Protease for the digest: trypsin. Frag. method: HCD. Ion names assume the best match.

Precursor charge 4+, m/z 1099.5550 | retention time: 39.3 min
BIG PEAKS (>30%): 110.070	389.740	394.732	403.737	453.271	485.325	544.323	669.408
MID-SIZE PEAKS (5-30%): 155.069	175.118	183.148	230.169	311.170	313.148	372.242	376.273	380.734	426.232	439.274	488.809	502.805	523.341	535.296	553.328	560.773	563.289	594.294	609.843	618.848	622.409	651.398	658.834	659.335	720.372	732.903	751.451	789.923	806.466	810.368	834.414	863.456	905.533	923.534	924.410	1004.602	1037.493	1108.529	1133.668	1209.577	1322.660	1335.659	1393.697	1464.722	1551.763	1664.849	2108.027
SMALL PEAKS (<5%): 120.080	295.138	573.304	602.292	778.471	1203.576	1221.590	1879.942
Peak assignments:
imm(H)	110.070
imm(F)	120.080
y1	175.118
intact tag	230.169
internal-PTN-H2O	295.138
internal-PTN	313.148
b2	372.242
b6-H2O²⁺	394.732
b6²⁺	403.737
internal-PTNL	426.232
b7²⁺	453.271
b3	485.325
b8²⁺	502.805
b9-H2O²⁺	544.323
b9²⁺	553.328
internal-PTNLH	563.289
y5	594.294
b10-H2O²⁺	609.843
b10²⁺	618.848
b5-H2O	651.398
b5	669.408
b12²⁺	732.903
a6	778.471
b13²⁺	789.923
b6	806.466
y7	810.368
b14²⁺	863.456
b7	905.533
y8	924.410
b8	1004.602
y9	1037.493
y10	1108.529
y11	1209.577
y12	1322.660
y25²⁺	1335.659
y13	1393.697
y14	1464.722
y15	1551.763
y16	1664.849
y18	1879.942
y20	2108.027
Rank 1: (tmt)-AALPSHVVTMLDNFPTNLHPMSQLSAAITALNSESNFAR
Confidence in the match: very strong, 99%
Chemical formula: C190[13C]4H309N52[15N]O59S2; Share of listed intensity explained: 80%; Backbone bonds with an ion: 25 of 38; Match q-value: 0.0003; Precursor neutral mass: 4394.191 Da